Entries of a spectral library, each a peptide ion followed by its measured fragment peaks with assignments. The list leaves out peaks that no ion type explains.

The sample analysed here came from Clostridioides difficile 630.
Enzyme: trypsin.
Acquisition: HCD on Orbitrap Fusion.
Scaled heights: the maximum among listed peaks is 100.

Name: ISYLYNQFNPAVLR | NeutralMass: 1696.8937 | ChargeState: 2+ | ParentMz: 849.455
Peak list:
1) [173.129, 11] [a2]
2) [175.119, 18] [y1]
3) [201.121, 10] [b2]
4) [243.108, 17] [internal NQ]
5) [249.159, 22] [internal YL-CO]
6) [251.103, 23] [internal SY]
7) [277.155, 24] [internal YL]
8) [288.204, 24] [y2]
9) [346.176, 75] [b3-H2O]
10) [364.186, 42] [b3]
11) [387.272, 10] [y3]
12) [538.339, 10] [y5-NH3]
13) [555.361, 49] [y5]
14) [669.402, 25] [y6]
15) [816.474, 66] [y7]
16) [944.531, 30] [y8]
17) [1058.574, 83] [y9]
18) [1204.615, 12] [y10-NH3]
19) [1221.645, 100] [y10]
20) [1334.729, 19] [y11]
Confidence in the match: confident, 99%

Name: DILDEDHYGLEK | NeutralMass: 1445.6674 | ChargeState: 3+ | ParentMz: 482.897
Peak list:
1) [147.113, 11] [y1]
2) [201.123, 100] [a2]
3) [217.082, 3] [internal DE-CO]
4) [225.098, 1] [internal DH-CO]
5) [229.118, 15] [b2]
6) [245.078, 2] [internal DE]
7) [253.093, 2] [internal DH]
8) [258.145, 8] [y2-H2O]
9) [276.155, 5] [y2]
10) [301.129, 2] [internal HY]
11) [334.176, 1] [internal YGL]
12) [364.125, 2] [internal EDH-H2O]
13) [373.695, 3] [y6++]
14) [382.134, 3] [internal EDH]
15) [389.239, 1] [y3]
16) [416.157, 2] [internal DHY]
17) [431.209, 3] [y7++]
18) [446.261, 8] [y4]
19) [463.218, 1] [internal YGLE]
20) [471.234, 1] [internal HYGL]
21) [486.725, 6] [y8-H2O++]
22) [495.732, 2] [y8++]
23) [497.160, 5] [internal DEDH]
24) [544.244, 2] [y9-H2O++]
25) [553.242, 9] [y9++]
26) [609.325, 11] [y5]
27) [609.787, 4] [y10++]
28) [746.383, 8] [y6]
29) [861.410, 5] [y7]
30) [972.441, 2] [y8-H2O]
31) [990.456, 4] [y8]
32) [1087.466, 2] [y9-H2O]
33) [1105.482, 6] [y9]
Confidence in the match: confident, 99%

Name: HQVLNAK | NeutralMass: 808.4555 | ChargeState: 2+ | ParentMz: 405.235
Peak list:
1) [147.113, 85] [y1]
2) [200.139, 37] [y2-H2O]
3) [218.149, 49] [y2]
4) [248.115, 20] [b2-H2O]
5) [249.099, 41] [b2-NH3]
6) [266.125, 100] [b2]
7) [299.170, 14] [internal LNA]
8) [315.166, 33] [y3-NH3]
9) [327.202, 16] [internal VLN]
10) [332.192, 43] [y3]
11) [347.182, 51] [b3-H2O]
12) [365.193, 74] [b3]
13) [428.249, 11] [y4-NH3]
14) [445.278, 34] [y4]
15) [478.274, 43] [b4]
16) [544.347, 18] [y5]
17) [592.323, 21] [b5]
18) [655.377, 13] [y6-NH3]
Confidence in the match: confident, 98%

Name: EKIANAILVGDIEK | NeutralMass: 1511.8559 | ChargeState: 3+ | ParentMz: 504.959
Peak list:
1) [147.113, 22] [y1]
2) [185.166, 21] [internal LV-CO]
3) [213.159, 14] [internal LV]
4) [240.137, 14] [b2-H2O]
5) [258.146, 25] [b2]
6) [272.125, 18] [internal VGD]
7) [276.156, 26] [y2]
8) [286.141, 25] [internal GDI]
9) [370.211, 20] [internal IANA]
10) [385.207, 21] [internal LVGD]
11) [389.242, 31] [y3]
12) [415.184, 12] [internal GDIE]
13) [561.287, 100] [y5]
14) [609.342, 24] [b6-H2O]
15) [610.327, 30] [b6-NH3]
16) [627.347, 43] [b6]
17) [660.358, 80] [y6]
18) [722.427, 15] [b7-H2O]
19) [740.439, 20] [b7]
20) [773.437, 80] [y7]
Confidence in the match: confident, 99%

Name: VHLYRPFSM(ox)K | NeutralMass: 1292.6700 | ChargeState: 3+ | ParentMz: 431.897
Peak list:
1) [147.113, 32] [y1]
2) [209.140, 41] [a2]
3) [230.150, 15] [y2-CH4SO]
4) [237.135, 100] [b2]
5) [317.182, 13] [y3-CH4SO]
6) [350.220, 14] [b3]
7) [381.181, 8] [y3]
8) [398.875, 21] [y9+++]
9) [440.737, 32] [y7-CH4SO++]
10) [472.736, 13] [y7++]
11) [497.280, 68] [y8-CH4SO++]
12) [529.279, 15] [y8++]
13) [561.304, 21] [y5-CH4SO]
14) [625.303, 8] [y5]
15) [717.406, 11] [y6-CH4SO]
16) [880.468, 38] [y7-CH4SO]
17) [944.472, 11] [y7]
18) [993.552, 19] [y8-CH4SO]
Confidence in the match: confident, 99%

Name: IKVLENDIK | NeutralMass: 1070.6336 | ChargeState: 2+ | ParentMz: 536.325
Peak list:
1) [147.113, 32] [y1]
2) [242.186, 35] [b2]
3) [260.197, 43] [y2]
4) [323.244, 6] [b3-H2O]
5) [341.255, 18] [b3]
6) [359.119, 14] [internal END]
7) [375.222, 8] [y3]
8) [472.207, 21] [internal LEND]
9) [479.783, 16] [y8++]
10) [489.267, 15] [y4]
11) [618.308, 16] [y5]
12) [731.393, 48] [y6]
13) [812.453, 15] [b7]
14) [830.462, 100] [y7]
15) [958.563, 12] [y8]
Confidence in the match: confident, 99%